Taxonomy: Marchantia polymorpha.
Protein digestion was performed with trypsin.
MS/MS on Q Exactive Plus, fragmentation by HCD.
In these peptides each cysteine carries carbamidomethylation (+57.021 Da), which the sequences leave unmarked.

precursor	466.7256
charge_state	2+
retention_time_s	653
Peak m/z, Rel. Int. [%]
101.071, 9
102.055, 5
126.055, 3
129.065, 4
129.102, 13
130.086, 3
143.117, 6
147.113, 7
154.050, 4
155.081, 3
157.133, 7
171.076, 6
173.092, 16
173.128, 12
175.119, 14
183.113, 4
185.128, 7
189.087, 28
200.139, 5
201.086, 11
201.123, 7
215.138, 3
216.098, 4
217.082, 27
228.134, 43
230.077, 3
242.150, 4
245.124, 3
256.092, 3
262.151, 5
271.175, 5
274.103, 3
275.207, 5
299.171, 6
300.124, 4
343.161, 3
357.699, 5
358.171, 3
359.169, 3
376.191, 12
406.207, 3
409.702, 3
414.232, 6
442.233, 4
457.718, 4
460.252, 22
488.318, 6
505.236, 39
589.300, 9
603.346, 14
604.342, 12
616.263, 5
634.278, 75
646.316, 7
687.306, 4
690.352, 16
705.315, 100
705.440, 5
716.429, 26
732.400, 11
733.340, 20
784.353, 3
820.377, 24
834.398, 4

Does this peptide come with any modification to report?
Nope.

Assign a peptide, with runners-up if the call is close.
* GGLAEENSR (prob. 0.99)

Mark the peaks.
| m/z | ion |
|---|---|
| 102.055 | imm(E) |
| 157.133 | int(LA-CO) |
| 173.092 | int(AE-CO) |
| 175.119 | y1 |
| 185.128 | int(LA) |
| 200.139 | a3 |
| 201.086 | int(AE) |
| 228.134 | b3 |
| 242.150 | int(GLA) |
| 245.124 | y2-NH3 |
| 262.151 | y2 |
| 271.175 | a4 |
| 299.171 | b4 |
| 359.169 | y3-NH3 |
| 376.191 | y3 |
| 409.702 | y7++ |
| 457.718 | precursor-H2O++ |
| 505.236 | y4 |
| 616.263 | y5-H2O |
| 634.278 | y5 |
| 687.306 | y6-H2O |
| 705.315 | y6 |

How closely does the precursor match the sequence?
Calculated m/z 466.7252 implies an error of +0.8 ppm.

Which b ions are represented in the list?
b3 and b4.